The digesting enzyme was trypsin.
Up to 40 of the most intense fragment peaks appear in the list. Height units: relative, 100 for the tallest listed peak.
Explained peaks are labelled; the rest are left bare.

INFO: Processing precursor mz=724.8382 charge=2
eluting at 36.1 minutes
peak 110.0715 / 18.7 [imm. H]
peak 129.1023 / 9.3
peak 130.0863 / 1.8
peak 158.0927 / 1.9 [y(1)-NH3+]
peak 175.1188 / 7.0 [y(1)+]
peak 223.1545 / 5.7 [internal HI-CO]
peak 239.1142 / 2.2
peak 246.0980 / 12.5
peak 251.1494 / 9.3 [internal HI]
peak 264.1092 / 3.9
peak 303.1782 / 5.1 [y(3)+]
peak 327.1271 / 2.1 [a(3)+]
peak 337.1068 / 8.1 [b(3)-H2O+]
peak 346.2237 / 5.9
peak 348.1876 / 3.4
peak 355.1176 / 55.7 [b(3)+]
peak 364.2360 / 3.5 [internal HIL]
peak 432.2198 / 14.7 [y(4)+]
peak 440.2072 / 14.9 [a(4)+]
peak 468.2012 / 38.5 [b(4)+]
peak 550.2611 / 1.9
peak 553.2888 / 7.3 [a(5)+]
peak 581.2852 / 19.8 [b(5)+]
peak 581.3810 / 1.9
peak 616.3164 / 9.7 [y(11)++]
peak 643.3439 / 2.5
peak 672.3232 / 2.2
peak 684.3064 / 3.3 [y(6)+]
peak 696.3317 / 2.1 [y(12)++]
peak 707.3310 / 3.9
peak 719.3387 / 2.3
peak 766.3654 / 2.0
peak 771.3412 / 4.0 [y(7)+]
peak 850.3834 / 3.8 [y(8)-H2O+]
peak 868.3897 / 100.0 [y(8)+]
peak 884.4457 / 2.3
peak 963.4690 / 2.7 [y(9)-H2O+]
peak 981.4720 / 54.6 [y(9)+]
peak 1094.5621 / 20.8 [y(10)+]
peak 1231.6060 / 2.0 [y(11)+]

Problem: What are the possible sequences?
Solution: GC(+57.02)HILPSHDEGAR
Posterior probability: 99%

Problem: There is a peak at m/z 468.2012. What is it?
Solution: Ion: b(4)+. m/z: 468.2012. Corresponds to the first 4 residues (GCHI), charge 1+.